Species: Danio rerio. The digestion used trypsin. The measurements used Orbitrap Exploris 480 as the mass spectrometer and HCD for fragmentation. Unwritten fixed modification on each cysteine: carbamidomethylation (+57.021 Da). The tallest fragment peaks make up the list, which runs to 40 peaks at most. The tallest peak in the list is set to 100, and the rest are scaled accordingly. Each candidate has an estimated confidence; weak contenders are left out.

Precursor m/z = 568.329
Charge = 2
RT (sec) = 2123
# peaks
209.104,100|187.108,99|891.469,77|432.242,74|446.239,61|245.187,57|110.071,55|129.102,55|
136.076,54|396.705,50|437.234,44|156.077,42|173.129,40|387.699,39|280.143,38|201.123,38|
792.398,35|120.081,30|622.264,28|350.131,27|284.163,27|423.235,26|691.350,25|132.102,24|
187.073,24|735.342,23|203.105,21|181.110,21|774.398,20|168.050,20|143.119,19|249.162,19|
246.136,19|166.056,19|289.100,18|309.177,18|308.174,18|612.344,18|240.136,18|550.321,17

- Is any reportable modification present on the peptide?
  No, none.

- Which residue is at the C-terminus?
  L/I = leucine or isoleucine.

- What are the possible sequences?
  AHAKPGETVLI
Reliability: secure, 99%

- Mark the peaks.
  110.071 [H immonium], 132.102 [y1], 173.129 [TV-CO internal], 181.110 [a2], 187.073 [GE internal], 201.123 [TV internal], 209.104 [b2], 245.187 [y2], 280.143 [b3], 387.699 [b8-H2O²⁺], 396.705 [b8²⁺], 437.234 [b9-H2O²⁺], 446.239 [b9²⁺], 691.350 [b7], 774.398 [b8-H2O], 792.398 [b8], 891.469 [b9]